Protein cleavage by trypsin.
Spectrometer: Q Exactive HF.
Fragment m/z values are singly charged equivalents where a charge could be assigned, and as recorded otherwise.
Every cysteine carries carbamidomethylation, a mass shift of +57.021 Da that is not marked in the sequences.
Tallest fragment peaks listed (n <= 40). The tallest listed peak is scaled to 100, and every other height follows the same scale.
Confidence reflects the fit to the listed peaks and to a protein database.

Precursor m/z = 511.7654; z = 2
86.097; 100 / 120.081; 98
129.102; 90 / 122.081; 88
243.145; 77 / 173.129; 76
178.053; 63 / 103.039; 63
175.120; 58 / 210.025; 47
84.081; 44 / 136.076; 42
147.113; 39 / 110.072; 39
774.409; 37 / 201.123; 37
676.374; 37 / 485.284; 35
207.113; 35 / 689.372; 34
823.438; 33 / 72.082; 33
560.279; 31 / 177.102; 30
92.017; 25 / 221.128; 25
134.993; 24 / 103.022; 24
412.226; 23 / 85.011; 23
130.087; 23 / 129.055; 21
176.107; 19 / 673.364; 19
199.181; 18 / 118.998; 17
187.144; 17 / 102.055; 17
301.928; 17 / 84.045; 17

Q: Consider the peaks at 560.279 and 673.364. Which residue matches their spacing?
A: That is a gap of 113.085, so it matches leucine or isoleucine (L/I) (residue mass 113.084).

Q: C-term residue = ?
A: Residue: arginine (R).

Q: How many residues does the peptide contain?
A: 8 residues in total.

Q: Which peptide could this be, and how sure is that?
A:
#1 FTTIQQER: confident

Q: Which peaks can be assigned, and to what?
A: 84.045 imm E-H2O, 86.097 imm L/I, 102.055 imm E, 120.081 imm F, 175.120 y1, 221.128 a2, 560.279 y4, 673.364 y5, 774.409 y6